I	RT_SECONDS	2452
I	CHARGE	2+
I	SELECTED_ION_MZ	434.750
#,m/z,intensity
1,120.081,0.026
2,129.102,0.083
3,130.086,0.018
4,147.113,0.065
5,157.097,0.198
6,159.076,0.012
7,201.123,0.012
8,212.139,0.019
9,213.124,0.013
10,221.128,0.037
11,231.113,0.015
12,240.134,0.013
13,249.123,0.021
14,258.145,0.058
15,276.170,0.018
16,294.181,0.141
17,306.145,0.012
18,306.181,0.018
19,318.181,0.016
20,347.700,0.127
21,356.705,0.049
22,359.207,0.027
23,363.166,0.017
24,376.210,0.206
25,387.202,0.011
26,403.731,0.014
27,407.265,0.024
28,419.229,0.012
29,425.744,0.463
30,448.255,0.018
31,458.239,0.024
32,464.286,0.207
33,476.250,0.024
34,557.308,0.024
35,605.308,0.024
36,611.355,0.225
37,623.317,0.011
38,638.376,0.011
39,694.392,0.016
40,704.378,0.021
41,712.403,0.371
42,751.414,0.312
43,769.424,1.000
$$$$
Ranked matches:
  VGTFGIFK: 0.99
Chemical formula: C43H65N9O10; Monoisotopic mass: 867.4854 Da; Intensity explained: 95%; Bond coverage: 7 of 7; Observed mass: 867.485 Da
Fragment assignments: 120.081: Imm-F | 129.102: a2 | 130.086: y1-NH3 | 147.113: y1 | 157.097: b2 | 159.076: internal GT | 221.128: internal TF-CO | 231.113: internal TF-H2O | 240.134: b3-H2O | 249.123: internal TF | 258.145: b3 | 276.170: y2-H2O | 294.181: y2 | 306.145: internal GTF | 306.181: y5++ | 318.181: internal FGI | 347.700: y6-H2O++ | 356.705: y6++ | 363.166: internal GTFG | 376.210: y7-H2O++ | 387.202: b4-H2O | 407.265: y3 | 419.229: internal TFGI | 425.744: p-H2O++ | 464.286: y4 | 557.308: b6-H2O | 611.355: y5 | 694.392: y6-H2O | 704.378: b7-H2O | 712.403: y6 | 751.414: y7-H2O | 769.424: y7

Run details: Sample conditions: run type: standard. Fragment ions were generated by HCD. No biological sample was used; the peptides were synthesised.